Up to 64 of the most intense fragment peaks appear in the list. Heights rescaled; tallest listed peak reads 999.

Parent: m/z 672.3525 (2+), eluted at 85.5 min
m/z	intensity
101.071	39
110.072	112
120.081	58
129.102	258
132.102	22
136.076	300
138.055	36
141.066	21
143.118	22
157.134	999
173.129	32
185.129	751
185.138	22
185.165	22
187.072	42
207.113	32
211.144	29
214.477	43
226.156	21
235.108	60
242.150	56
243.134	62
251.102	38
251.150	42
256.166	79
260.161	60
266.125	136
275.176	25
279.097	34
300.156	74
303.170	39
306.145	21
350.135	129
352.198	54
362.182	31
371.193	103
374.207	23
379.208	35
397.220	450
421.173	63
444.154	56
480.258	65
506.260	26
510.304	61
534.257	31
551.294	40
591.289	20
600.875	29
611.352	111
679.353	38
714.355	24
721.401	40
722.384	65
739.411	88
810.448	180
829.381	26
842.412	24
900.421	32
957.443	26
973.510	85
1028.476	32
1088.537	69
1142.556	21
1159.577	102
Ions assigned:
101.071 immonium Q
110.072 immonium H
132.102 y1
136.076 immonium Y
157.134 a2
185.129 b2
187.072 int. AD
207.113 int. YA-CO
235.108 int. YA
242.150 y2-H2O
243.134 y2-NH3
251.102 int. DY-CO
251.150 int. IH
256.166 b3
260.161 y2
266.125 int. HQ
279.097 int. DY
300.156 int. LAD
350.135 int. ADY
352.198 int. TIH
371.193 b4
379.208 y3-H2O
397.220 y3
421.173 int. ADYA
480.258 int. QTIH
506.260 a5
510.304 y4
534.257 b5
611.352 y5
721.401 y6-H2O
722.384 y6-NH3
739.411 y6
810.448 y7
973.510 y8
1088.537 y9
1142.556 y10-NH3
1159.577 y10
Candidate: ALADYAQTIHQL (firm)
Elemental formula: C60H94N16O19
Calculated mass: 1342.6881 Da
Explained intensity: 82%
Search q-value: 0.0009
From protein: Spectrin beta chain, non-erythrocytic 2 (SPTBN2, O15020)
Residues: 1636-1647
Organism: Homo sapiens
Neutral mass: 1342.690 Da

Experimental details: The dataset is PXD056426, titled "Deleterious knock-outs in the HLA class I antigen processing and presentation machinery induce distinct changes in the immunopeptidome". Origin (species): Homo sapiens. There was no protease digestion in this experiment. Setup: Q Exactive HF, HCD.